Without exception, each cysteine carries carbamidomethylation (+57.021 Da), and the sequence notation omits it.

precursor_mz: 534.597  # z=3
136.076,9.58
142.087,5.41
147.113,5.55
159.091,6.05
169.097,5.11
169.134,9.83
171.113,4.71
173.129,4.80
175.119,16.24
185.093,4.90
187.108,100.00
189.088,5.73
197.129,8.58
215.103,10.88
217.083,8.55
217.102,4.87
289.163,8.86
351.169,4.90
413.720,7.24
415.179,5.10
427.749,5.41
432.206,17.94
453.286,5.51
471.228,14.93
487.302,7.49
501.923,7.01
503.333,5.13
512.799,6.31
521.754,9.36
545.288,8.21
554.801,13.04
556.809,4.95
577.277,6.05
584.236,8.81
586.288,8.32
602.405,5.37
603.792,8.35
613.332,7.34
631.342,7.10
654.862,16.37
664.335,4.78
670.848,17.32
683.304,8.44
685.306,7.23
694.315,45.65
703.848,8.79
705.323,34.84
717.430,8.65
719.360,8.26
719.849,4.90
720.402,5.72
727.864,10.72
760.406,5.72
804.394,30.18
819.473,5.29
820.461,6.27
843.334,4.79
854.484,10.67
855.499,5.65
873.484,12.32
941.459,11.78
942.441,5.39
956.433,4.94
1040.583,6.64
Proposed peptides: {"FNDNAWHDVKVTR": "90%"}
Mods: none | Molecular formula: C71H104N22O21 | Precursor neutral mass: 1600.769 Da
Annotated peaks: [(175.119, "y1+ +R"), (503.333, "y4+ +KVT"), (602.405, "y5+ +V"), (717.430, "y6+ +D"), (854.484, "y7+ +H"), (427.749, "y7++"), (1040.583, "y8+ +W"), (613.332, "y10++ +NA"), (670.848, "y11++ +D"), (727.864, "y12++ +N"), (719.360, "y12-NH3++"), (705.323, "b12-H2O++"), (159.091, "immonium W")]

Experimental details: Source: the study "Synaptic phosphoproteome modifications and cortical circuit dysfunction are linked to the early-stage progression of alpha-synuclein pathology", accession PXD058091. Source species: Mus musculus. Experimental condition: strain: C57; material: sensorimotor cortex homogenate; treatment: monomeric alpha-synuclein (control); time: 3 months post-injection; extract: phosphopeptide enrichment (PolyMAC). Protease for the digest: trypsin. Which instrument and fragmentation? Orbitrap Fusion Lumos and HCD.